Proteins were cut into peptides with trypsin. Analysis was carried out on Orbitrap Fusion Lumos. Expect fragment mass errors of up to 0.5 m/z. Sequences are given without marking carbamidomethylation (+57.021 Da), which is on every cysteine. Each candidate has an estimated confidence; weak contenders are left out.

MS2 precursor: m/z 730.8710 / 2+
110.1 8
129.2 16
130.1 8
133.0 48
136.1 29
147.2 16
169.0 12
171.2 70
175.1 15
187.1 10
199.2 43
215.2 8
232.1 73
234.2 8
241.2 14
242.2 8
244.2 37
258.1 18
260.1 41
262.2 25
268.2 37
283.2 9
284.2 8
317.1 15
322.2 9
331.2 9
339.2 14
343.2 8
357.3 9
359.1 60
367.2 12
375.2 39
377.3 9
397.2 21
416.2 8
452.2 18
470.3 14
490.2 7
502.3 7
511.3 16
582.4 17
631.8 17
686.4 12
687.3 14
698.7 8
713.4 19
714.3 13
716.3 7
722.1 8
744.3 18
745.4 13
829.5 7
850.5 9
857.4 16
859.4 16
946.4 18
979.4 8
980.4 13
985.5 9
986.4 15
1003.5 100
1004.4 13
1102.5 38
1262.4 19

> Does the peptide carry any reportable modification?
Nope.

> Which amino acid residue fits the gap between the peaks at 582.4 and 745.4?
That is a gap of 163.0, so it matches tyrosine (Y) (residue mass 163.1).

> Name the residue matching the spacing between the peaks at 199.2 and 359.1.
Between the peaks lies a gap of 159.9, matching cysteine (C) with carbamidomethylation, for which the residue mass is 160.0.

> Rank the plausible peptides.
VVCVGSNYANHIK (0.99)

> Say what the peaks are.
147.2 -> y1; 260.1 -> y2; 397.2 -> y3; 511.3 -> y4; 582.4 -> y5; 745.4 -> y6; 859.4 -> y7; 946.4 -> y8; 1003.5 -> y9; 502.3 -> y9(2+); 1102.5 -> y10; 631.8 -> y11(2+); 199.2 -> b2; 359.1 -> b3; 716.3 -> b7; 986.4 -> y9-NH3; 171.2 -> a2; 331.2 -> a3; 722.1 -> parent-H2O(2+); 110.1 -> imm H; 136.1 -> imm Y; 1004.4 -> y9 isotope

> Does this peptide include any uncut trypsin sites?
No missed sites.